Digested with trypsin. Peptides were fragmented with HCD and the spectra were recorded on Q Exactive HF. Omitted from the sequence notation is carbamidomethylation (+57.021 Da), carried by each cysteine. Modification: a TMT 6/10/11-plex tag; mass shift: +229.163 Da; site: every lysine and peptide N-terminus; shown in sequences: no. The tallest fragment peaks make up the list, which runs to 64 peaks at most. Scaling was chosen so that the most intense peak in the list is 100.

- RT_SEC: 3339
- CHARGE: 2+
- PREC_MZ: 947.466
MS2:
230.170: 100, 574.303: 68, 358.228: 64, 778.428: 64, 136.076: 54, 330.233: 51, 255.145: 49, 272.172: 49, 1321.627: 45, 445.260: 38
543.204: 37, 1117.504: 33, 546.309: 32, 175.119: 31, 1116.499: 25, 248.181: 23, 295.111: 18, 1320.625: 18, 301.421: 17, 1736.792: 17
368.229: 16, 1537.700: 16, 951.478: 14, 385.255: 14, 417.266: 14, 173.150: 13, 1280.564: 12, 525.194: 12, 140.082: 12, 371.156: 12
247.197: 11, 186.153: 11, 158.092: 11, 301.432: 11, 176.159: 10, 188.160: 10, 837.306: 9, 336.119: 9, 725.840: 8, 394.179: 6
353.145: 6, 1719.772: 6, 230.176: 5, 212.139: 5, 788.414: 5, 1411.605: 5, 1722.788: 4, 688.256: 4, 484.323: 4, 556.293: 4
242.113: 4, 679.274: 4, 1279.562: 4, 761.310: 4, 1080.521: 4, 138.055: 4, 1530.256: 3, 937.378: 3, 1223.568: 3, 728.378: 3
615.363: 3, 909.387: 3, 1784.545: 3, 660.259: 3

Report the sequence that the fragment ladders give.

The 2+ precursor at m/z 947.466 corresponds to a neutral mass of 1892.917 Da.

y ions, from the C-terminus, starting at water plus a proton (19.018):
y1 175.119: +156.101 = R
y2 272.172: +97.053 = P
y3 385.255: +113.083 = L/I
y4 484.323: +99.068 = V
y5 615.363: +131.040 = M
y6 778.428: +163.065 = Y
y 1223.568: +445.140 = residues not identified by this step
y 1320.625: +97.057 = P
Subtract the last y ion from the whole peptide (MH+): 573.30 = residues not identified by this step

b-ion series, N-terminus onward, starting at 1.007 (a proton):
b1 358.228: +357.221 = Q with the terminal +229.16
b2 445.260: +87.032 = S
b3 574.303: +129.043 = E
b5 728.378: +154.075 = a gap consistent with G + P
b 1116.499: +388.121 = residues not identified by this step
b 1279.562: +163.063 = Y

Across the two ladders, b 728.378 to the complement of y 1223.568: 57.01 = G

These singly charged ions give only part of the sequence: QSEPG<gap 388.121>YMVLPR. Mass does not tell L from I, so L stands for either.

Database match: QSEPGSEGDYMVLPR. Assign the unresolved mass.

388.121 Da is SEGD, whose residues add up to 388.123.
Its calculated mass is 1892.914 Da, and the precursor gives 1892.917.

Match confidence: very strong
Peak annotations: immonium Y 136.08; y1-NH3 158.09; y1 175.12; cleaved tag 230.17; internal PGS 242.11; y2-NH3 255.15; y2 272.17; internal YM 295.11; a1 330.23; internal GDY 336.12; b1 358.23; y3-NH3 368.23; internal SEPG 371.16; y3 385.26; internal YMV 394.18; a2 417.27; b2 445.26; y4 484.32; internal PGSEGD 543.20; a3 546.31; b3-H2O 556.29; b3 574.30; y5 615.36; b5 728.38; y6 778.43; b9 1116.50; b9 M+1 1117.50; y11 1223.57; b10 1279.56; y12 1320.63